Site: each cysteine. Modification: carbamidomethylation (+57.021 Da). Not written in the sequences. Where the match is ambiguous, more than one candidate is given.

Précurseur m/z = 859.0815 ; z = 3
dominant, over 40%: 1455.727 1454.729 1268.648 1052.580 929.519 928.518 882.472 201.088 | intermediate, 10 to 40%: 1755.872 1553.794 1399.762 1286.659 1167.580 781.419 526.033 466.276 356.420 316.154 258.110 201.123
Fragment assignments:
ion	m/z
y3	466.276
y6	781.419
y7	882.472
y9	1052.580
y10	1167.580
y11	1268.648
y12	1454.729
y13	1553.794
y15	1755.872
b2	201.088
int(TV)	201.123
y12 13C	1455.727
Peptide candidates:
  AESSTGTWTTVWTDGLTSLDRYK, probability 90%
Modified residues: none
Mass error: -0.4 ppm
Matched intensity: 69%
Backbone bonds with an ion: 10 of 22
Neutral mass: 2574.223 Da
Peptide ends: one end was not made by the enzyme

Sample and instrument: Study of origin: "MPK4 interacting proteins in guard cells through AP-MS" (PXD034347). The sample under study is from Arabidopsis thaliana. Sample conditions: treatment: bait: anti-FLAG immunoprecipitation; extract: anti-FLAG immunoprecipitate. Protease used: trypsin. Which instrument and fragmentation? Q Exactive and HCD.